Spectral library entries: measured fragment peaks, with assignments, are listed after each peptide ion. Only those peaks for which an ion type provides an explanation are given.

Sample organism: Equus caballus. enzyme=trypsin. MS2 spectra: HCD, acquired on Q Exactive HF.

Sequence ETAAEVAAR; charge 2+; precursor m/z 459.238
102.055 <395> <a1>
175.119 <454> <y1>
203.103 <243> <a2>
213.087 <269> <b2-H2O>
229.131 <66> <y2-NH3>
231.097 <119> <b2>
246.156 <285> <y2>
272.124 <142> <AAE internal>
284.124 <302> <b3-H2O>
300.160 <89> <y6-NH3²⁺>
317.192 <548> <y3>
355.162 <187> <b4-H2O>
373.170 <47> <b4>
416.261 <729> <y4>
484.204 <46> <b5-H2O>
527.291 <161> <y5-H2O>
545.303 <999> <y5>
616.341 <747> <y6>
687.379 <749> <y7>
788.428 <72> <y8>
Confidence: 0.99